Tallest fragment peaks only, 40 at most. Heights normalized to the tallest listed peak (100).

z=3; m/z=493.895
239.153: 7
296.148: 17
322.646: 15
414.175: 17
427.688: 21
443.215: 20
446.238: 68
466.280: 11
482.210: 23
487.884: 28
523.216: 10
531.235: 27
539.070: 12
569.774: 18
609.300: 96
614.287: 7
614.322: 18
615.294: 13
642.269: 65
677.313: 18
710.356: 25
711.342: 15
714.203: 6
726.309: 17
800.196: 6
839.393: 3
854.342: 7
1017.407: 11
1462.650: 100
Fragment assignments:
| m/z | ion |
|---|---|
| 609.300 | y5 |
| 446.238 | y4 |
| 642.269 | b6 |
| 487.884 | parent-H2O+++ |
| 710.356 | y6 |
| 296.148 | y5-H2O++ |
| 1017.407 | b9-NH3 |
| 854.342 | b8-NH3 |
Ranked matches:
  GMHTSQQTYEAAR (confidence 0.90)
Modifications: none
Calculated mass: 1478.6572 Da
Share of listed intensity explained: 45%
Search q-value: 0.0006
Neutral mass: 1478.663 Da

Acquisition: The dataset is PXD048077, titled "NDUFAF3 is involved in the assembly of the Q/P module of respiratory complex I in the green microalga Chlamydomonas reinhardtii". The sample was sourced from Chlamydomonas reinhardtii. The study asks how mitochondrial complex I, including the ferredoxin bridge and carbonic anhydrase domain, is assembled in Chlamydomonas reinhardtii, focusing on the assembly factor NDUFAF3. Mitochondria from a strain with C-terminally 3xFLAG-tagged NDUFAF3 were used for anti-FLAG immunoprecipitations, compared with wild-type mitochondria. Protein G immunoprecipitations with or without TYKY antibodies were also run, and interacting proteins were identified by mass spectrometry. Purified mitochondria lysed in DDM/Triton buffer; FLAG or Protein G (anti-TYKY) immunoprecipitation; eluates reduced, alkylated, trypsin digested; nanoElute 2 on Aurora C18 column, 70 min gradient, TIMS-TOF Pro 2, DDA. The peptides result from digestion with trypsin. The spectra were recorded on Q Exactive.